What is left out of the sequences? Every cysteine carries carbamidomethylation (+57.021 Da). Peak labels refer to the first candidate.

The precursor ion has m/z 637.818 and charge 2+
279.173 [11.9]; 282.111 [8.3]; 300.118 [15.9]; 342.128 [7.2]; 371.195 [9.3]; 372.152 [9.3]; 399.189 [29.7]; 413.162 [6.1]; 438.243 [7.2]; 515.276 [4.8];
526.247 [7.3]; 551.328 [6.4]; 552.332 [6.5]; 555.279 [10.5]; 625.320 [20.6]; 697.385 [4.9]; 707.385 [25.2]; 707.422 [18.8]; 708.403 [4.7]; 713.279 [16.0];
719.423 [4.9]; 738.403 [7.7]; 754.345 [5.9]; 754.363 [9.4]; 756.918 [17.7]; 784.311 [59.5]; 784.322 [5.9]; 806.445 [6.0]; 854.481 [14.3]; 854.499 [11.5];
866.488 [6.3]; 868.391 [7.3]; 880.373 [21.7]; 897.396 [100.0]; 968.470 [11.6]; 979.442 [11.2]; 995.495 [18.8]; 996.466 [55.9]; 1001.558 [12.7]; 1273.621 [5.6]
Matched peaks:
m/z 279.17: y2
m/z 372.15: b3
m/z 713.28: b6
m/z 784.31: b7
m/z 897.40: b8
m/z 996.47: b9
m/z 880.37: b8-NH3
m/z 979.44: b9-NH3
m/z 968.47: a9
m/z 342.13: PED internal
m/z 625.32: PEDALV internal
First choice: NQEPEDALVLF
Chance of being right: 0.99
Other possibilities: none close
Bond coverage: 5 of 10

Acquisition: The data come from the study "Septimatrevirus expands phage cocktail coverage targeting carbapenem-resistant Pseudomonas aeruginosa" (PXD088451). enzyme=trypsin. The instrument in this experiment was timsTOF HT.